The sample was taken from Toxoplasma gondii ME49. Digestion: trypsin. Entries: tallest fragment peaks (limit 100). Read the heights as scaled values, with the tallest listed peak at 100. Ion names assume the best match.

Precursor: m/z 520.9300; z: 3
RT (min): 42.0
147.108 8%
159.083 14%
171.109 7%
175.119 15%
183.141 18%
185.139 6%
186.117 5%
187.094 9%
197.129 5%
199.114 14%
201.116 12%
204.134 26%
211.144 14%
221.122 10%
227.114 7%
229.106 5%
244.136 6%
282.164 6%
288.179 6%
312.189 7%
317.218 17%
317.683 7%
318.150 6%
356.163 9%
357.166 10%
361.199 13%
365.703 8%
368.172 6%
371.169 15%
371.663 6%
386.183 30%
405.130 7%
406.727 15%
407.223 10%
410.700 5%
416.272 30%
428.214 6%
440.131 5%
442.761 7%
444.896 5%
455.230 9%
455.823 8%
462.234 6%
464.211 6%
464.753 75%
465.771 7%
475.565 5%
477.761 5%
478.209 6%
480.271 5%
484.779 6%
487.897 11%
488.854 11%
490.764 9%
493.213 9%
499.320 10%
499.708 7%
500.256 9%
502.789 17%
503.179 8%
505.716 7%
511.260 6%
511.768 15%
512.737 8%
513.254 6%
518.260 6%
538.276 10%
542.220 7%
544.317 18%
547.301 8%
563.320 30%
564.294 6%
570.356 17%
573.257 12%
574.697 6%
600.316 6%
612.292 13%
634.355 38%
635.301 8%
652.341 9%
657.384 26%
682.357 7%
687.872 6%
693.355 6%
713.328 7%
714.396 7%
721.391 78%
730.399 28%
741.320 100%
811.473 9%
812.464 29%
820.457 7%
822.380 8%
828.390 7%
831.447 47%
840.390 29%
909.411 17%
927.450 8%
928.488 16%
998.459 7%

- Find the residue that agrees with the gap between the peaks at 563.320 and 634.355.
  Gap 71.035: alanine (A), residue mass 71.037.

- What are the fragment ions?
  204.13 is y2, 317.22 is y3, 563.32 is y5, 282.16 is y5²⁺, 634.36 is y6, 317.68 is y6²⁺, 721.39 is y7, 361.20 is y7²⁺, 820.46 is y8, 386.18 is b3, 741.32 is b6, 840.39 is b7, 464.21 is b8²⁺, 998.46 is b9, 573.26 is b10²⁺, 499.32 is y5-CH4SO, 368.17 is b3-H2O, 822.38 is b7-H2O, 909.41 is b8-H2O, 713.33 is a6, 318.15 is internal-AM(ox)V

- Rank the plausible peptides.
  TFHPEEVSAM(ox)VLGK
Est. probability: 99%
Likely also present: LPTWQQIR, 2+, precursor 521.30. Ions: 175.12 is y1, 211.14 is b2, 312.19 is b3, 544.32 is y4, 730.40 is y5, 831.45 is y6